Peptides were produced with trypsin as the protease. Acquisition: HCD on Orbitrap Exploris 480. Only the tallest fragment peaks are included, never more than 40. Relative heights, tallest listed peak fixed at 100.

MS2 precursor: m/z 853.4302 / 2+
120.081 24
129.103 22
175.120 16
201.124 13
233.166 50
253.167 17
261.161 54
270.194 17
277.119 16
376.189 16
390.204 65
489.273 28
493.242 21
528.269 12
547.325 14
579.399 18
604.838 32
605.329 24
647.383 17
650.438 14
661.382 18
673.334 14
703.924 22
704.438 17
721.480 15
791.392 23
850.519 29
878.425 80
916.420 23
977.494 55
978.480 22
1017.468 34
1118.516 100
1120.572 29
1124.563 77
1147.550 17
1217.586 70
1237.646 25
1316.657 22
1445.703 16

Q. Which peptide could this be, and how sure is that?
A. {"LFEVVTTNETSFYR": 0.99}

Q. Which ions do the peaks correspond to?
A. y9 (1118.52); y10 (1217.59); b3 (390.20); b2 (261.16); a2 (233.17); y8 (1017.47); b4 (489.27); imm. F (120.08); y7 (916.42); y11 (1316.66); y12 (1445.70); int. FEV (376.19); int. FE (277.12); y1 (175.12); y5 (673.33); int. VT (201.12)
Apparently also in the isolation window: LRPLVAAEKDDLLFVSSEESAIR/3 at m/z 853.47, with b2 (270.19); b5 (579.40); b6 (650.44); b7 (721.48); y7 (791.39); b8 (850.52); y8 (878.43); y9 (977.49); y10 (1124.56); y11 (1237.65)